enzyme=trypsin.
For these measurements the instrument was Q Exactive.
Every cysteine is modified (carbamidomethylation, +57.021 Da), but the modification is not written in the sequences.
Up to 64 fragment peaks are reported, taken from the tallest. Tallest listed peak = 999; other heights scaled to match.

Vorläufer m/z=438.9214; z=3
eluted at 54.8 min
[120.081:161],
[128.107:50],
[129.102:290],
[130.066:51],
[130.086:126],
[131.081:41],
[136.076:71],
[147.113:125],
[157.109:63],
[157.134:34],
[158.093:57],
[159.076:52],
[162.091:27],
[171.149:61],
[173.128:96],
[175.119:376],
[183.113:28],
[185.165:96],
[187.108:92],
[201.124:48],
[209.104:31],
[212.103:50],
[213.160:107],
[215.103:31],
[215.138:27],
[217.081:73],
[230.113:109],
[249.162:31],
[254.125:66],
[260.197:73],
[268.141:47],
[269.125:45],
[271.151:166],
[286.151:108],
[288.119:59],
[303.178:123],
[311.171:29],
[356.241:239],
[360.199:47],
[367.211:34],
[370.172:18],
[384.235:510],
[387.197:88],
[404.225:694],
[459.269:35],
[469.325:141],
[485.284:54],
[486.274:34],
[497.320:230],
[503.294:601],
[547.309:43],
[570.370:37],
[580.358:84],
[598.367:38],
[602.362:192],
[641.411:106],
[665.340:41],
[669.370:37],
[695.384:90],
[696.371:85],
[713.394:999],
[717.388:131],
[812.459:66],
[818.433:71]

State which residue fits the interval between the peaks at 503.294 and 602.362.
Observed 99.068, residue mass 99.068, matched to valine (V).

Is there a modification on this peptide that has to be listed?
Negative.

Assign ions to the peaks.
157.109 [y1-H2O+], 158.093 [y1-NH3+], 173.128 [int. VT-CO], 175.119 [y1+], 183.113 [int. VT-H2O], 187.108 [int. DV-CO], 201.124 [int. VT], 212.103 [int. TQ-H2O], 215.103 [int. DV], 215.138 [int. LT], 217.081 [int. TD], 230.113 [int. TQ], 249.162 [b4++], 254.125 [b2-NH3+], 271.151 [b2+], 286.151 [y2-NH3+], 303.178 [y2+], 356.241 [a3+], 367.211 [b3-NH3+], 384.235 [b3+], 387.197 [y3-NH3+], 404.225 [y3+], 469.325 [a4+], 485.284 [y4-H2O+], 497.320 [b4+], 503.294 [y4+], 570.370 [a5+], 580.358 [b5-H2O+], 598.367 [b5+], 602.362 [y5+], 695.384 [b6-H2O+], 696.371 [b6-NH3+], 713.394 [b6+], 717.388 [y6+], 812.459 [b7+], 818.433 [y7+]

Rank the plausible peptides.
- RNLLTDVVTQR	very high

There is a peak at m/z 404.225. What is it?
Ion: y3+. m/z: 404.225. Corresponds to the last 3 residues (TQR), charge 1+.